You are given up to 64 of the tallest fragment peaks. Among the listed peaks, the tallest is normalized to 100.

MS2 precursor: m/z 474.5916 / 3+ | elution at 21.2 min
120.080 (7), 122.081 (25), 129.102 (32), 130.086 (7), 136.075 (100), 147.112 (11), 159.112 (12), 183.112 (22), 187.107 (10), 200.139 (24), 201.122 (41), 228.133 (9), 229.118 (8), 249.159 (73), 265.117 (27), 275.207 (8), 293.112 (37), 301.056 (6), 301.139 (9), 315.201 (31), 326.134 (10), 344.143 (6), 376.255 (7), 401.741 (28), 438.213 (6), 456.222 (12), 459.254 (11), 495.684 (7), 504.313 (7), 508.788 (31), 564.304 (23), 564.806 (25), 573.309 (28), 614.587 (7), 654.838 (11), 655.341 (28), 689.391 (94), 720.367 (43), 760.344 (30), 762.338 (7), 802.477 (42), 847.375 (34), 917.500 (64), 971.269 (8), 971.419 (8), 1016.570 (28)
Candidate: LYEVDLGQQTKK
Match probability: 99%
Also possible: none
Elemental formula: C63H104N16O21
Precursor error: -2.3 ppm
Bonds covered: 10 of 11
From protein: Uncharacterized protein (SS50377_10269, V6M7D1)
Measured neutral mass: 1420.753 Da
Annotated peaks: 147.112 [y1], 275.207 [y2], 376.255 [y3], 504.313 [y4], 689.391 [y6], 802.477 [y7], 401.741 [y7++], 917.500 [y8], 459.254 [y8++], 1016.570 [y9], 508.788 [y9++], 573.309 [y10++], 654.838 [y11++], 129.102 [y1-H2O], 130.086 [y1-NH3], 564.304 [y10-H2O++], 249.159 [a2], 201.122 [int. EV-CO], 229.118 [int. EV], 265.117 [int. YE-CO], 293.112 [int. YE], 326.134 [int. EVD-H2O], 344.143 [int. EVD], 136.075 [imm. Y], 564.806 [y10-H2O++ isotope]

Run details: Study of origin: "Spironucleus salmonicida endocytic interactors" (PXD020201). The sample originates from Spironucleus salmonicida. Sample conditions: extract: native anti-HA co-immunoprecipitation eluate. Cleaved with trypsin. Acquired on Orbitrap Fusion Lumos.